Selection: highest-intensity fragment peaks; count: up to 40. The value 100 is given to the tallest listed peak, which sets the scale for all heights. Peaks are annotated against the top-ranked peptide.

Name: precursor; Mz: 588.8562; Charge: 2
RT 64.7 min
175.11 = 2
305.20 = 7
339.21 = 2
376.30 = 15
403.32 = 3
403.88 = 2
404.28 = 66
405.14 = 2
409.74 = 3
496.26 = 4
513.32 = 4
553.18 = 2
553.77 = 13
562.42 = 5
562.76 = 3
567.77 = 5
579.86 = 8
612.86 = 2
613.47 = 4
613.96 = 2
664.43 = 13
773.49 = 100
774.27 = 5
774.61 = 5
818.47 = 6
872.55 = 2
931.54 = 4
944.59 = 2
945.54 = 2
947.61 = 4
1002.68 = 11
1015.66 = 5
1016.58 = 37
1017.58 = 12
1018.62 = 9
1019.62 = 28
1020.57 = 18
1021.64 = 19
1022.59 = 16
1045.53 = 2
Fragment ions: 175.11 -> y1 | 376.30 -> a1 | 404.28 -> b1 | 405.14 -> b1+i | 496.26 -> y5-NH3 | 513.32 -> y5 | 579.86 -> p-H2O^2 | 664.43 -> b3 | 773.49 -> y7 | 818.47 -> b5 | 931.54 -> b6 | 1002.68 -> b7
Peptide call: [TMTpro]-VPYPGLAR
Reliability: secure, 99%
Modifications: a TMTpro tag on the N-terminus | Formula: C49[13C]7H90N12[15N]2O13 | Intensity explained: 52% | Cleavages seen: 5 of 7 | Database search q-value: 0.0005 | Source protein: Amino acid ABC transporter substrate-binding protein (KY5_4971, A0A291QE60) | Position in protein: 215-222

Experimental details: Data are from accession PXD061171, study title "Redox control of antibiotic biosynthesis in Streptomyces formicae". The origin of the sample is Streptomyces formicae. Experimental condition: material: whole-cell biomass; medium: SFM agar; time: 5 days growth. Enzyme used for proteolysis: trypsin. Data were collected with CID fragmentation on Orbitrap Eclipse. The fragment scans are low resolution (about ±0.5 m/z).